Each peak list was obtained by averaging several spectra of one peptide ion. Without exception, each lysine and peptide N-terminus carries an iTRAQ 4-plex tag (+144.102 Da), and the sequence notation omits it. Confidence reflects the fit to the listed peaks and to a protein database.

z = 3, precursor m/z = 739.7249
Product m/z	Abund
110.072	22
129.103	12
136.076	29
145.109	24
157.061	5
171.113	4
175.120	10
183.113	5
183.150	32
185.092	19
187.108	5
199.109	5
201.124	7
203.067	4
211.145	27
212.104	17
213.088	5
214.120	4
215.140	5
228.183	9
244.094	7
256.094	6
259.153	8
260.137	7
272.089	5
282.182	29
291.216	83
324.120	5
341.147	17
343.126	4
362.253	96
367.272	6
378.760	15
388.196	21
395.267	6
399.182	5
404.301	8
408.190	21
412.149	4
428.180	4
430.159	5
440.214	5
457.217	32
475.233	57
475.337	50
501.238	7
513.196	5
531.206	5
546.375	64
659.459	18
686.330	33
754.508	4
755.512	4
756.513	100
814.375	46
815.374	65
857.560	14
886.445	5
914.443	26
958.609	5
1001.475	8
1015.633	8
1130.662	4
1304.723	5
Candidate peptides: {"NGASPNEVSSDGTTPLAIAK": "firm, 99%"}
Modified residues: only the fixed ones; Formula: C88[13C]6H157N25[15N]2O34; Calculated monoisotopic mass: 2216.1528 Da; Explained intensity: 60%
Annotation: 756.513 (y6); 362.253 (y2); 291.216 (y1); 546.375 (y4); 475.337 (y3); 457.217 (b4-NH3); 183.150 (internal PL-CO); 282.182 (internal PLA); 211.145 (internal PL); 145.109 (cleaved tag); 185.092 (internal SP); 659.459 (y5); 212.104 (internal PN); 341.147 (internal PNE); 378.760 (y6²⁺); 857.560 (y7); 259.153 (b1); 1015.633 (y9); 244.094 (internal NE); 395.267 (internal PLAI); 199.109 (internal TP); 1304.723 (y12); 440.214 (internal PNEV); 187.108 (internal VS); 958.609 (y8); 203.067 (internal SD); 171.113 (internal TP-CO); 428.180 (internal SPNE); 1130.662 (y10)

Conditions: Biological source: Plasmodium falciparum. These are HCD spectra.